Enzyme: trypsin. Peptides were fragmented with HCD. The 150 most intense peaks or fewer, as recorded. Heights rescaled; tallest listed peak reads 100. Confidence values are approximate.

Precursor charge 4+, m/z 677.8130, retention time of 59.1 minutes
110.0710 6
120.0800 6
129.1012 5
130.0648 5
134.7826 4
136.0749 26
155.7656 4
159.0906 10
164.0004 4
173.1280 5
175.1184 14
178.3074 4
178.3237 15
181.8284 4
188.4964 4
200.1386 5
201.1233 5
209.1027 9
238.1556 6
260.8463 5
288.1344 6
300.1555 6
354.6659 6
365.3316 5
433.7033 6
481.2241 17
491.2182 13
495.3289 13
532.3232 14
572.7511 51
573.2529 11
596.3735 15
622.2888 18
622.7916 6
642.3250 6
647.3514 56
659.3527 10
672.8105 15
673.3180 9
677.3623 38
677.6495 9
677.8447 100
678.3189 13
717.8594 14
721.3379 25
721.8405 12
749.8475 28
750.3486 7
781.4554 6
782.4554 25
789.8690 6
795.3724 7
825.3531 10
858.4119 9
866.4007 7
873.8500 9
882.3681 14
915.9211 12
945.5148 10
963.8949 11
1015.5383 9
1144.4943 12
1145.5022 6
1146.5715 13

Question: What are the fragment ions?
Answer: y1 = 175.1184 | y6^2+ = 354.6659 | y7 = 795.3724 | y8 = 866.4007 | y8^2+ = 433.7033 | y9^2+ = 491.2182 | y10 = 1144.4943 | y10^2+ = 572.7511 | y11^2+ = 622.2888 | y12^2+ = 672.8105 | y13^2+ = 721.3379 | y13^3+ = 481.2241 | y14^2+ = 749.8475 | y15^2+ = 825.3531 | y16^2+ = 882.3681 | y17^2+ = 963.8949 | b5 = 495.3289 | b6 = 596.3735 | b7 = 782.4554 | b8 = 945.5148 | y16-17^2+ = 873.8500 | int. VT-28 = 173.1280 | int. VT = 201.1233 | int. HA = 209.1027 | int. TW = 288.1344 | immonium H = 110.0710 | immonium Y = 136.0749 | immonium W = 159.0906 | y10^2+ isotope = 573.2529 | y11^2+ isotope = 622.7916 | y12^2+ isotope = 673.3180 | y13^2+ isotope = 721.8405 | y14^2+ isotope = 750.3486 | y10 isotope = 1145.5022

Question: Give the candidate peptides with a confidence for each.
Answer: KPGIVTWYNC[+47.9847]GPTVYDASHMGHAR
Probability: 90%

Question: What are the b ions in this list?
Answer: b5, b6, b7 and b8.